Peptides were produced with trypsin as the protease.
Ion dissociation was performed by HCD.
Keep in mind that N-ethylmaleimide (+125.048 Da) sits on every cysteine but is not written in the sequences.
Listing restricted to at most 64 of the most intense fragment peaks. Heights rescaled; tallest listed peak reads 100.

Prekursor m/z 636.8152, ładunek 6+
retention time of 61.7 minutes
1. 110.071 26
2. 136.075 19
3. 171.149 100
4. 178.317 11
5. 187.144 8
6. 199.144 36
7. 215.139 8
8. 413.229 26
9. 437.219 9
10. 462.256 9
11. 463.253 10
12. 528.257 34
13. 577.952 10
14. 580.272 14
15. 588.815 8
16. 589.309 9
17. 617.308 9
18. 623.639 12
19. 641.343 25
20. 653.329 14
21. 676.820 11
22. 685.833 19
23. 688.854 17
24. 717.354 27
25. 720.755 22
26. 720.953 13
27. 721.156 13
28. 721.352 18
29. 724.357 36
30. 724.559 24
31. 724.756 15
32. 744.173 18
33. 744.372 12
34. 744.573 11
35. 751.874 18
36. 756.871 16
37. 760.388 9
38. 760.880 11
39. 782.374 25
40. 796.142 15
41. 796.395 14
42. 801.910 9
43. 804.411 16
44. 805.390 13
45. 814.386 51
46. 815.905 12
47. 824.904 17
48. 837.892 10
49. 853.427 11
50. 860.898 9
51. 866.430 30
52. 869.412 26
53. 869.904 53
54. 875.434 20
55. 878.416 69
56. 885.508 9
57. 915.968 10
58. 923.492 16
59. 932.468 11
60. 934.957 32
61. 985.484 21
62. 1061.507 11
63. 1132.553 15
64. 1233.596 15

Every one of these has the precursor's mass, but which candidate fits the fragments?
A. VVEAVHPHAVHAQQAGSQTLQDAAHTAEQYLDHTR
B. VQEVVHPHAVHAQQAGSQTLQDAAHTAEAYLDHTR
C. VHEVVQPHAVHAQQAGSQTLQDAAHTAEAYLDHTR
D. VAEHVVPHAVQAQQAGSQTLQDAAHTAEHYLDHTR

Option: A; peptide: VVEAVHPHAVHAQQAGSQTLQDAAHTAEQYLDHTR.

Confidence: 99%
Ions assigned: 413.229 [y3+] | 528.257 [y4+] | 641.343 [y5+] | 804.411 [y6+] | 932.468 [y7+] | 1061.507 [y8+] | 1132.553 [y9+] | 1233.596 [y10+] | 617.308 [y10++] | 685.833 [y11++] | 721.352 [y12++] | 756.871 [y13++] | 814.386 [y14++] | 878.416 [y15++] | 934.957 [y16++] | 623.639 [y16+++] | 985.484 [y17++] | 199.144 [b2+] | 588.815 [b11++] | 676.820 [y11-H2O++] | 805.390 [y14-H2O++] | 869.412 [y15-H2O++] | 869.904 [y15-NH3++] | 171.149 [a2+] | 437.219 [int EAVH] | 110.071 [immonium H] | 136.075 [immonium Y]